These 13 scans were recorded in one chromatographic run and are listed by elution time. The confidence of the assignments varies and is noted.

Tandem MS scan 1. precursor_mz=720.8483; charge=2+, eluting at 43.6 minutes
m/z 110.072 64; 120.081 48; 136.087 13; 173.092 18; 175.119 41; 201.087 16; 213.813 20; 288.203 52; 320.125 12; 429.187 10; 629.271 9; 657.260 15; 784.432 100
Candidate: AEFGDHPNVGEIR
Match confidence: 0.90
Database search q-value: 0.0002
Ions assigned: y7 784.432 | H immonium 110.072 | y2 288.203 | F immonium 120.081 | y1 175.119 | a2 173.092 | b2 201.087 | b6 657.260 | internal FGD 320.125 | a6 629.271

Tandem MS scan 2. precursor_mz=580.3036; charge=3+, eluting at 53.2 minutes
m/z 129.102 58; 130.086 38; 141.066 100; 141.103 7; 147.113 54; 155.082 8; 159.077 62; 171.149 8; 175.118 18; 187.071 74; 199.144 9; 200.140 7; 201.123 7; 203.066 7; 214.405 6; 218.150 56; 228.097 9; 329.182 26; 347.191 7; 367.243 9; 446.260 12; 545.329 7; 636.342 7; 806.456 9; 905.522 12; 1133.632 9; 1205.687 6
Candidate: ADSDPLRPGDAVVVEAK
Match confidence: 0.90
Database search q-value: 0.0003
Ions assigned: b2 187.071 | a2 159.077 | y1-H2O 129.102 | y2 218.150 | y1 147.113 | y1-NH3 130.086 | y3-H2O 329.182 | y4 446.260 | internal PLR 367.243 | internal VV 199.144 | internal VV-CO 171.149 | internal PG 155.082 | y5 545.329 | internal PLRPGD 636.342 | y2-H2O 200.140 | y2-NH3 201.123 | y3 347.191 | internal DS 203.066

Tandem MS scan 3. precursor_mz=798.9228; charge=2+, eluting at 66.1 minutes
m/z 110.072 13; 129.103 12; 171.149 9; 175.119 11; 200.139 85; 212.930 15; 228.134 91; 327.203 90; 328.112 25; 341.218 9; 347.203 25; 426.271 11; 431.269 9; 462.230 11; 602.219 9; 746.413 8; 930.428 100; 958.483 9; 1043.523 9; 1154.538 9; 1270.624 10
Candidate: NIVVQIPGQADDATR
Match confidence: 0.99
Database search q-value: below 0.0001
Source protein: Protein translocase subunit SecD (secD, A0A2T7WEJ2)
Residues: 99-113
Ions assigned: y9 930.428 | b2 228.134 | b3 327.203 | a2 200.139 | y3 347.203 | b4 426.271 | y4 462.230 | y1 175.119 | internal VQI 341.218 | y11-NH3 1154.538

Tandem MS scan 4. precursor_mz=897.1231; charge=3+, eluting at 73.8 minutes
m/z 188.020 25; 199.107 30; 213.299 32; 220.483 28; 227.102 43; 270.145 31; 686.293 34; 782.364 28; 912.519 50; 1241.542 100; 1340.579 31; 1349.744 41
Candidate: RMPDADIESPEVPAPTAPAVENAAIK
Match confidence: 0.60
Ions assigned: b11 1241.542 | y9 912.519 | internal PE 227.102 | y14 1349.744 | b6 686.293 | internal APT 270.145 | internal PT 199.107 | b7-NH3 782.364

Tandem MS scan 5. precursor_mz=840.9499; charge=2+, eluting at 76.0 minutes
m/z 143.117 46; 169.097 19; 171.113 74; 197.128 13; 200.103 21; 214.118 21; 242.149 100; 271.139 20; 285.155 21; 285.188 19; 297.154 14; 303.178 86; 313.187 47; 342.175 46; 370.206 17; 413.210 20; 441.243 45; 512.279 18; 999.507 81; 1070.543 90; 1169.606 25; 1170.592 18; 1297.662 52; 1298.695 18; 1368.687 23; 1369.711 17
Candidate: AVAAAGAVAPLIEEDARG
Match confidence: 0.99
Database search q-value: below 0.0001
Ions assigned: b3 242.149 | y10 1070.543 | y3 303.178 | y9 999.507 | b2 171.113 | y13 1297.662 | b4 313.187 | a2 143.117 | b6 441.243 | y11 1169.606 | y14 1368.687 | internal AAA 214.118 | internal AAG 200.103 | internal AAAG 271.139 | internal AP 169.097 | a4 285.188 | b7 512.279

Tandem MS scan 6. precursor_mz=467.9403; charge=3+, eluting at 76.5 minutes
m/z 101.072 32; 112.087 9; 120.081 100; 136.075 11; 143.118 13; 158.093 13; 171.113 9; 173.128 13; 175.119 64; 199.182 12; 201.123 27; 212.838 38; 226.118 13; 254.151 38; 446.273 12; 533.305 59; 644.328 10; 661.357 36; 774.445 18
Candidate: GSVATVLIQSGTLR
Match confidence: 0.90
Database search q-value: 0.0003
Ions assigned: y1 175.119 | y5 533.305 | y6 661.357 | Q immonium 101.072 | internal TV 201.123 | y7 774.445 | y1-NH3 158.093 | internal VA-CO 143.118 | b3-H2O 226.118 | internal TV-CO 173.128 | y4 446.273 | y6-NH3 644.328 | R-NH3 immonium 112.087 | internal VA 171.113

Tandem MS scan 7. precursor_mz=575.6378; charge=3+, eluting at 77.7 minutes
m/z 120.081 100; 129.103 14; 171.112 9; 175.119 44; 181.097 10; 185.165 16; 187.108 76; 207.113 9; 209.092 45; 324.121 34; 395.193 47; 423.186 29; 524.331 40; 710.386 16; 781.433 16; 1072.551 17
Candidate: EPDVVIGSFAADHVIR
Match confidence: 0.90
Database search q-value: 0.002
Ions assigned: F immonium 120.081 | b2-H2O 209.092 | y1 175.119 | y4 524.331 | b3-H2O 324.121 | b4-H2O 423.186 | y10 1072.551 | y6 710.386 | y7 781.433 | internal IG 171.112

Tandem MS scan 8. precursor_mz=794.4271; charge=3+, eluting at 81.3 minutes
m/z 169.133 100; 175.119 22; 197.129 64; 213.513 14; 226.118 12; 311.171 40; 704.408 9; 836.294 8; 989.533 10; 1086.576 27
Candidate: PVNPQLVDREFPPTSPYLVGR
Match confidence: 0.90
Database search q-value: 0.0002
Ions assigned: a2 169.133 | b2 197.129 | b3 311.171 | y10 1086.576 | y1 175.119 | internal PQ 226.118 | y9 989.533 | y6 704.408

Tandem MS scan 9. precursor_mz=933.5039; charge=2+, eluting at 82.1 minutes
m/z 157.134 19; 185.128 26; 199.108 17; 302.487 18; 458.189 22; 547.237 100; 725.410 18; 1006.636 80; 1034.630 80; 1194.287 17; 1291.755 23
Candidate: AIVDAVRPLVPSTPTGSDA
Match confidence: 0.60
Ions assigned: y6 547.237 | b10 1034.630 | a10 1006.636 | b2 185.128 | internal PTGSD 458.189 | a2 157.134 | internal TP 199.108

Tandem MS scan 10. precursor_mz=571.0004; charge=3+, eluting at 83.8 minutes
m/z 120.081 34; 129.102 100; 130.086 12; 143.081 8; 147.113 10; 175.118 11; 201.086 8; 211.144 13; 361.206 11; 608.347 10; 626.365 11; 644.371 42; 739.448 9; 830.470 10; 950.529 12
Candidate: ARSPLTLAASVTSALPR
Match confidence: 0.90
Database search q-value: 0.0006
Ions assigned: y6 644.371 | b10-H2O 950.529 | y1 175.118 | b6 626.365 | y8 830.470 | b6-H2O 608.347 | b7 739.448

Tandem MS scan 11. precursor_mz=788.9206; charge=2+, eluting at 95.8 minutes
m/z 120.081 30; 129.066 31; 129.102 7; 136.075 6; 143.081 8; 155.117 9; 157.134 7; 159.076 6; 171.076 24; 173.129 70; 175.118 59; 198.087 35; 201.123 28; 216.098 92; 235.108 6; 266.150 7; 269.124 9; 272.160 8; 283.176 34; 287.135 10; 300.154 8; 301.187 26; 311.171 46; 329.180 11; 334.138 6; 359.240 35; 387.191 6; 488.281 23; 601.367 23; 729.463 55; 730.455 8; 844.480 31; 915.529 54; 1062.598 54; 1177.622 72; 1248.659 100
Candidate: GASIADFADKLEALR
Match confidence: 0.99
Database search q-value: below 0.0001
Ions assigned: y11 1248.659 | b3 216.098 | y10 1177.622 | internal SI-CO 173.129 | y1 175.118 | y6 729.463 | y9 1062.598 | y8 915.529 | b4-H2O 311.171 | y3 359.240 | b3-H2O 198.087 | y7 844.480 | b2 129.066 | F immonium 120.081 | internal SI 201.123 | a4 301.187 | y5 601.367 | y4 488.281 | b4 329.180 | internal ASI 272.160 | internal IAD 300.154 | internal ADF 334.138 | internal AS 159.076

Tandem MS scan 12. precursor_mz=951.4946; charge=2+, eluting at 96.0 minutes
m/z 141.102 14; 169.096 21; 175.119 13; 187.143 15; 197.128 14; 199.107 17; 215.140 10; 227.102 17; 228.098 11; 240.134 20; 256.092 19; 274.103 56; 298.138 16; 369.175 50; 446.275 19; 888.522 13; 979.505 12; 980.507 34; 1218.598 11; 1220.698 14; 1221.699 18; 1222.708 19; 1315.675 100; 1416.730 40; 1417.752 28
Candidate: DGTLVTPQSDSILEGITR
Match confidence: 0.75
Competing matches: DGTIVTPQSDSILEGITR - 0.10
Ions assigned under the best match: y12 1315.675 | b3 274.103 | b4-H2O 369.175 | y13 1416.730 | y4 446.275 | b3-H2O 256.092 | internal TP 199.107 | internal TL-CO 187.143 | internal TL-H2O 197.128 | y1 175.119 | y8 888.522 | internal TL 215.140

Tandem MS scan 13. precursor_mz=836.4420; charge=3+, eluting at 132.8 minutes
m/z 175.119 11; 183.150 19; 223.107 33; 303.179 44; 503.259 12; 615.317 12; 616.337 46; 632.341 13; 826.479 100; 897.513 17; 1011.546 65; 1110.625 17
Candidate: GVFTNIVSETVSYVNAPLLAEQR
Match confidence: 0.90
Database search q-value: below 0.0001
Ions assigned: y7 826.479 | y9 1011.546 | y5 616.337 | y2 303.179 | y8 897.513 | y10 1110.625 | b6 632.341 | y4 503.259 | b6-NH3 615.317 | y1 175.119

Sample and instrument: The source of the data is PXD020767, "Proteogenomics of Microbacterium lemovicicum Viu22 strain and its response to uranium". Derived from Microbacterium sp. LEw-1055. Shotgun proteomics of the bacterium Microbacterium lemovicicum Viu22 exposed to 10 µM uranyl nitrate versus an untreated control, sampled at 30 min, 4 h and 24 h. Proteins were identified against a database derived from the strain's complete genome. Recorded for this sample: strain: Viu22. Proteins were cut into peptides with trypsin. Analysis was carried out on Q Exactive HF.